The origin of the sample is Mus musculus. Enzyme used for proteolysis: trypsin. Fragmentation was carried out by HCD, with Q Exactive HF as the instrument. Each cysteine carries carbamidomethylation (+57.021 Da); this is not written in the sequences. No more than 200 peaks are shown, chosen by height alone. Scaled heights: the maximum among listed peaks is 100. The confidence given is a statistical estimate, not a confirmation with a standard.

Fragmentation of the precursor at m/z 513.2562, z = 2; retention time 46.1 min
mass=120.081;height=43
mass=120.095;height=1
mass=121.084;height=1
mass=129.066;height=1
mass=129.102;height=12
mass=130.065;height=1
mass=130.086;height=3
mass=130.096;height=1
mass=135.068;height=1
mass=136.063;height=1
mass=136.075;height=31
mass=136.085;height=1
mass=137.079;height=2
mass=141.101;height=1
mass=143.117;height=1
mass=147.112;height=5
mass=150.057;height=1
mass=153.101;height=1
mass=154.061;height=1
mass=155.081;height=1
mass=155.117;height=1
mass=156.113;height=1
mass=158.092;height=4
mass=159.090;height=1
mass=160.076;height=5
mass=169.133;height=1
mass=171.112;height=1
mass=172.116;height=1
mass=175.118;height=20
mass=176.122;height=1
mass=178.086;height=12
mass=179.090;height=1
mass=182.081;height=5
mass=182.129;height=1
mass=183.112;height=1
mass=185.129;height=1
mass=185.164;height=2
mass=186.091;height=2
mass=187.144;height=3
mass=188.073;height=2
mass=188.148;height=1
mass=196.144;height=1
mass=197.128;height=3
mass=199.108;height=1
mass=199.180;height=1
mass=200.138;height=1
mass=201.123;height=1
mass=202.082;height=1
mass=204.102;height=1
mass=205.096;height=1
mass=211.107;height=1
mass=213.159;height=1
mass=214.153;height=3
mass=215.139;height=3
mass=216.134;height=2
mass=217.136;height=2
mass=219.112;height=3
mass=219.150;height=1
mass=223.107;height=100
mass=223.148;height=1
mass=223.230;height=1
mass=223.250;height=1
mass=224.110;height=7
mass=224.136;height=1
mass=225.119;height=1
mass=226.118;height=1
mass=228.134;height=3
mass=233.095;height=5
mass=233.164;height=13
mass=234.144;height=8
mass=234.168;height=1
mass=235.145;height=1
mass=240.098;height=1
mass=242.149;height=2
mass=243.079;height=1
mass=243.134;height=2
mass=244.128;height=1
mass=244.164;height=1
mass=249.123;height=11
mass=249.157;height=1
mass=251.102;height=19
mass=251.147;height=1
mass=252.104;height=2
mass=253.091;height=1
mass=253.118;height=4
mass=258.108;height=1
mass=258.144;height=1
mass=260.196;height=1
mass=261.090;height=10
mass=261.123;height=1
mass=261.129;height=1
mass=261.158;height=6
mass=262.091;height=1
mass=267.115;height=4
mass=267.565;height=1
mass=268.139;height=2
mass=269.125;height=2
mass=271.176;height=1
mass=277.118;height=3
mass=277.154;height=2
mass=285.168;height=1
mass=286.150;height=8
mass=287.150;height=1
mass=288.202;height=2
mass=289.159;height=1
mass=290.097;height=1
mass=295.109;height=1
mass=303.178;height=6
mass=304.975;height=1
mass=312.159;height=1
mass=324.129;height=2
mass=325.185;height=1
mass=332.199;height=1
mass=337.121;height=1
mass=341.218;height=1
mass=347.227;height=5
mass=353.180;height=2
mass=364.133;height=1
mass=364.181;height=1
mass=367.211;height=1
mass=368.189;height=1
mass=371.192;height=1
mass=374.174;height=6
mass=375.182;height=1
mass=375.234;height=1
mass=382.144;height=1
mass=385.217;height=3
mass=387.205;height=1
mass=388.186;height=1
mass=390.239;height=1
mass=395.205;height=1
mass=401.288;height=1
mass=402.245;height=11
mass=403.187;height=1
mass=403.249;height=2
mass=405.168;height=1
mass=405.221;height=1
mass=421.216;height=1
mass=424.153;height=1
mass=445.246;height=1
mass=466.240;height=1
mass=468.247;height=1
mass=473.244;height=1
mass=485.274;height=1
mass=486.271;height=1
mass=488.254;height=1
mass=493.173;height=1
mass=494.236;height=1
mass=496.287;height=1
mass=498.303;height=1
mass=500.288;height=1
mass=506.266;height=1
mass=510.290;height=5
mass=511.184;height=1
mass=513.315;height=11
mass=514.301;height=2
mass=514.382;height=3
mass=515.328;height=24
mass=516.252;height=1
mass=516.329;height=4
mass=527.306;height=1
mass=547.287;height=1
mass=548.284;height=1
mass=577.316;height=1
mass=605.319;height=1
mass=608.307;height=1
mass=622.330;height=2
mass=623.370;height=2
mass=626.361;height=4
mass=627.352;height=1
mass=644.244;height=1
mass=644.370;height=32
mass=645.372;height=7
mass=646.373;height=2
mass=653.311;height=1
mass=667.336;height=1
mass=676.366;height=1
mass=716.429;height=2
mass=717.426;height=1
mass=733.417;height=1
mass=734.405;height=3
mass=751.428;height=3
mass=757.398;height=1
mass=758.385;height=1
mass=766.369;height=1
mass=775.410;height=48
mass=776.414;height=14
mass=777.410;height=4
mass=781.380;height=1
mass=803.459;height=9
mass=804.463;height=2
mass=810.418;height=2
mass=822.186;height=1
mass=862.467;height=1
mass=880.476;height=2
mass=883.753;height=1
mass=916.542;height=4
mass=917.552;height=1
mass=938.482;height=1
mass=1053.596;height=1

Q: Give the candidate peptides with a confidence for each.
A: SYMELVQR [near certain, 99%]

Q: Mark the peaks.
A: 136.075 imm. Y; 137.079 imm. Y M+1; 158.092 y1-NH3; 175.118 y1; 176.122 y1 M+1; 185.164 int(LV-CO); 200.138 int(VQ-CO); 213.159 int(LV); 215.139 int(EL-CO); 223.107 a2; 228.134 int(VQ); 233.095 int(ME-CO); 243.079 int(ME-H2O); 243.134 int(EL); 251.102 b2; 252.104 b2 M+1; 261.090 int(ME); 267.115 int(YM-CO); 285.168 y2-H2O; 286.150 y2-NH3; 287.150 y2-NH3 M+1; 295.109 int(YM); 303.178 y2; 341.218 int(LVQ); 364.133 b3-H2O; 374.174 int(MEL); 382.144 b3; 385.217 y3-NH3; 402.245 y3; 403.249 y3 M+1; 424.153 int(YME); 473.244 int(MELV); 493.173 b4-H2O; 498.303 y4-NH3; 511.184 b4; 515.328 y4; 516.329 y4 M+1; 626.361 y5-H2O; 644.370 y5; 645.372 y5 M+1; 646.373 y5 M+2; 757.398 y6-H2O; 758.385 y6-NH3; 775.410 y6; 776.414 y6 M+1; 938.482 y7

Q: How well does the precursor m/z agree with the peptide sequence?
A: The computed m/z is 513.2579; the error is therefore -3.2 ppm.

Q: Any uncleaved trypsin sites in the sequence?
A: No missed sites.

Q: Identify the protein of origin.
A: Protein CIP2A (Cip2a, Q8BWY9), residues 732 to 739.

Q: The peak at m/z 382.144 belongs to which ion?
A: For m/z 382.144, the assignment is b3: the first 3 residues (SYM), charge 1+.